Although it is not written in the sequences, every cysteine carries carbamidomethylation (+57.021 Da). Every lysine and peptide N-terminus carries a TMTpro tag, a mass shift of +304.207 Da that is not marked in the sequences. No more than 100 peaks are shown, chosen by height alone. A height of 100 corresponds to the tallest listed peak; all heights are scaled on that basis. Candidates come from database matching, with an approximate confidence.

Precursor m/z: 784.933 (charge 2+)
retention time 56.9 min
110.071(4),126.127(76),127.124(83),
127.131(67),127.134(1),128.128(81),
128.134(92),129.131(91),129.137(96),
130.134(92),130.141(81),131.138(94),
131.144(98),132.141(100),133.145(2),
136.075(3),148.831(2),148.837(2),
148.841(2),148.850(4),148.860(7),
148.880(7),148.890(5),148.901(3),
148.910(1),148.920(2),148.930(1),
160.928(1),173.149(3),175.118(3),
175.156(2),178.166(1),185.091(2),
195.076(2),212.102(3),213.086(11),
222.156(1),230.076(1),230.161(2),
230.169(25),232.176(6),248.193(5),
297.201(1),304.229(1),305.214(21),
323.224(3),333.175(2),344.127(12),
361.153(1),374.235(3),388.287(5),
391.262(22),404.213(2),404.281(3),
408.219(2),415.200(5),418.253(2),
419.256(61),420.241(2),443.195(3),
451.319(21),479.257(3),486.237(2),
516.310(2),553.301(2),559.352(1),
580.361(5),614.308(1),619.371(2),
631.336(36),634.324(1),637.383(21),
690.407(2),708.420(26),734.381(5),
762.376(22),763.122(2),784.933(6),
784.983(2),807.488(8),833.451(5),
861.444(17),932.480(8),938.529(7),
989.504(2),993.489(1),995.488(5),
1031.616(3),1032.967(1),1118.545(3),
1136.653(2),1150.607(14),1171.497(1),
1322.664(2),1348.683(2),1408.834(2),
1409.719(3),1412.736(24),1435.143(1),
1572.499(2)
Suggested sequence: NPDMVAGEK, very strong
Mods: only the fixed ones
Elemental formula: C55[13C]14H115N13[15N]4O21S
Calculated monoisotopic mass: 1567.8525 Da
Explained intensity: 88%
Cleavages seen: 8 of 8
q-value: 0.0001
Species: Mus musculus
Order taken from the database: none
Fragment annotation: 451.319 y1 +K, 580.361 y2 +E, 637.383 y3 +G, 708.420 y4 +A, 807.488 y5 +V, 938.529 y6 +M, 1150.607 y8 +PD, 419.256 b1 +N, 516.310 b2 +P, 631.336 b3 +D, 762.376 b4 +M, 861.444 b5 +V, 932.480 b6 +A, 989.504 b7 +G, 1118.545 b8 +E, 619.371 y3-H2O, 690.407 y4-H2O, 614.308 b3-NH3, 391.262 a1, 734.381 a4, 833.451 a5, 784.933 precursor++, 185.091 PD-CO internal, 213.086 PD internal, 344.127 PDM internal, 443.195 PDMV internal, 305.214 tag ion, 126.127 reporter, 127.124 reporter, 127.131 reporter, 127.134 reporter, 128.128 reporter, 128.134 reporter, 129.131 reporter, 129.137 reporter, 130.134 reporter, 130.141 reporter, 131.138 reporter, 131.144 reporter, 132.141 reporter, 133.145 reporter

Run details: Biological source: Mus musculus. Protein cleavage by trypsin. Data acquired on Orbitrap Fusion Lumos.